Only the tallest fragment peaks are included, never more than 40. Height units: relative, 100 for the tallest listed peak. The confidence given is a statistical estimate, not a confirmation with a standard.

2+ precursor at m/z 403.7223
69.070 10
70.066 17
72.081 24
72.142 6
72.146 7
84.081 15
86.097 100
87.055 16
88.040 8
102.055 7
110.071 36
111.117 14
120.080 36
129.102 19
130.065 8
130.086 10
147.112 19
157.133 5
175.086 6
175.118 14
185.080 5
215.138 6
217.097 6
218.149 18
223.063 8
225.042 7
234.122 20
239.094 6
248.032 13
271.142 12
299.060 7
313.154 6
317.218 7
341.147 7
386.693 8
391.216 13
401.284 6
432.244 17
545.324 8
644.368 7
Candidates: {"NFLDVAK": 0.99}
Mods: none
Error: -4.2 ppm
Matched intensity: 56%
Bonds covered: 5 of 6
Explained peaks:
- immonium V, 72.08
- immonium K-NH3, 84.08
- immonium L/I, 86.10
- a1, 87.06
- immonium D, 88.04
- immonium F, 120.08
- y1-H2O, 129.10
- y1-NH3, 130.09
- y1, 147.11
- y2, 218.15
- a2, 234.12
- y3, 317.22
- y4, 432.24
- y5, 545.32

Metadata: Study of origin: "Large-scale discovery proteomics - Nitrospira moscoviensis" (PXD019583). The biological material was derived from Nitrospira moscoviensis. The digesting enzyme was trypsin. Instrument of acquisition: Q Exactive.